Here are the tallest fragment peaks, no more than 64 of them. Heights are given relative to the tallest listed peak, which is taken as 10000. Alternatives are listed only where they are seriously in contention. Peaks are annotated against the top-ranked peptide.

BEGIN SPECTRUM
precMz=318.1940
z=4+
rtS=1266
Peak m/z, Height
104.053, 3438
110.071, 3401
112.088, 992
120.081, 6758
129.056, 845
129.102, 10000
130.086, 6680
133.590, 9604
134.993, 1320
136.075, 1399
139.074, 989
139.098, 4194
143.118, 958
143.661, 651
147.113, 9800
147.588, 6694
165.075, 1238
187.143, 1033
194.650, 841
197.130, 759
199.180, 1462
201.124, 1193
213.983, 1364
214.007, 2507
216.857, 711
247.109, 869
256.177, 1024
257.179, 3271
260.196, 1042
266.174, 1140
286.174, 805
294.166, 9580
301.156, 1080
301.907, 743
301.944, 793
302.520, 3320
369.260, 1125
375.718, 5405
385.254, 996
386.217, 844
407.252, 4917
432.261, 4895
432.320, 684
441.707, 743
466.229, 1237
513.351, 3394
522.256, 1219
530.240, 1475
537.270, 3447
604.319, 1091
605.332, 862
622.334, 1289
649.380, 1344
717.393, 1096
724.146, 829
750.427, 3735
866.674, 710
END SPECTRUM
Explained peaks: 110.071 is immonium H | 112.088 is immonium R-NH3 | 120.081 is immonium F | 129.102 is y1-H2O | 130.086 is y1-NH3 | 139.074 is b2-NH3++ | 147.113 is y1 | 147.588 is b2++ | 266.174 is a2 | 294.166 is b2 | 302.520 is b7+++ | 375.718 is y6++ | 386.217 is internal TQR | 407.252 is b3 | 432.261 is y7++ | 649.380 is y5 | 750.427 is y6
Best match: RHLLTQRAFK
Confidence: near certain, 99%
Mods: none; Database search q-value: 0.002; Neutral mass: 1268.747 Da

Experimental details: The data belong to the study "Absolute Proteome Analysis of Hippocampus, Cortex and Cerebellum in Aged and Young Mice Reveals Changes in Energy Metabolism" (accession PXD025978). The material is from Mus musculus. The sample: strain: C57BL/10J; extract: SDS lysate, MED FASP LysC and trypsin digest. Enzyme: trypsin. Measured on Q Exactive HF (HCD).